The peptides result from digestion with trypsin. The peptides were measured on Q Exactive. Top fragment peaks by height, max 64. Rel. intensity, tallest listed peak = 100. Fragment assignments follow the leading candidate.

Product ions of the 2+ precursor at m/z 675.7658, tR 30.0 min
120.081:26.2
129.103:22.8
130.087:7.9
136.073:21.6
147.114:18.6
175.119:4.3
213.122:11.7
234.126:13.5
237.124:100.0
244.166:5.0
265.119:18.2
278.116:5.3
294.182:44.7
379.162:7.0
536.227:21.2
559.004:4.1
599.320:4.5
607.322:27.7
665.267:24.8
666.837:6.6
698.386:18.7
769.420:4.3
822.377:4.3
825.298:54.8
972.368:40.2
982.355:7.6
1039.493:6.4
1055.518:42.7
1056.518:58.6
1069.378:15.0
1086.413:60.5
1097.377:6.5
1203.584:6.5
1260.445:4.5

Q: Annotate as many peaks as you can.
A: {"y1": 175.119, "y4": 536.227, "y5": 665.267, "y6": 825.298, "y7": 972.368, "y8": 1086.413, "b2": 265.119, "b3": 379.162, "y8-NH3": 1069.378, "a2": 237.124, "YN internal": 278.116, "imm(F)": 120.081}

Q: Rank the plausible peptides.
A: TYNFC[Carbamidomethyl]ESC[Carbamidomethyl]NR
Confidence in the match: 99%

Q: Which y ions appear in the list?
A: y1, y4, y5, y6, y7 and y8.